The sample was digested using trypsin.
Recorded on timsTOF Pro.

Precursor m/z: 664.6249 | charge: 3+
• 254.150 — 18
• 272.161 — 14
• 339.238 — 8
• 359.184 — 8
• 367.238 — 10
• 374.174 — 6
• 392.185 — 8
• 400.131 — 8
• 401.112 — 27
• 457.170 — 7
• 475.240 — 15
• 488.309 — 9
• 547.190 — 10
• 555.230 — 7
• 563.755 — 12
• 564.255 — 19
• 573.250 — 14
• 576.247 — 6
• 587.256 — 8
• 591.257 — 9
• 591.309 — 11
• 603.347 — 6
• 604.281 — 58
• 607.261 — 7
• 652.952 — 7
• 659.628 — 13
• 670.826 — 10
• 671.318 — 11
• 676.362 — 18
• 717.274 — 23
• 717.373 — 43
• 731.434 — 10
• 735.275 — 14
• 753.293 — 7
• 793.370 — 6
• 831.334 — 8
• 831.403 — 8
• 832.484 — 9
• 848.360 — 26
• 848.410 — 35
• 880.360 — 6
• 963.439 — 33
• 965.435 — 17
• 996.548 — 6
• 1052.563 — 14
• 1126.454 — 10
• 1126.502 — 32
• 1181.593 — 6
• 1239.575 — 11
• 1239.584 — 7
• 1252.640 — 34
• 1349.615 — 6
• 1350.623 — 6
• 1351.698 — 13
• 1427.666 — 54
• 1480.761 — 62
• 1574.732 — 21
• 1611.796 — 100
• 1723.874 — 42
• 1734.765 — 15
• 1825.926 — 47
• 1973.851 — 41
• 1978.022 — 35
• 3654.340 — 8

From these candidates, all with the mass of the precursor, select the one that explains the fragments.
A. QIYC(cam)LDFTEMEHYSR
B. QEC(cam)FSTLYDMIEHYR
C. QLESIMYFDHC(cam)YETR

QEC(cam)FSTLYDMIEHYR (B). Count of matched b and y ions: 1 for A, 14 for B and 0 for C.

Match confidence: 99%
Annotation: y_4 at 604.281; y_11 at 1427.666; y_5 at 717.373; y_6 at 848.410; y_7 at 963.439; y_8 at 1126.502; b_3-NH3 at 401.112; b_7-H2O at 848.360; y_12 at 1574.732; y_13 at 1734.765; y_3 at 475.240; b_6-H2O at 735.275; y_8++ at 563.755; b_9-H2O at 1126.454; y_10++ at 670.826; y_4-NH3 at 587.256; internal LYD at 392.185; b_3-H2O at 400.131; y_5++ at 359.184; y_9 at 1239.584; b_6 at 753.293; internal MIE at 374.174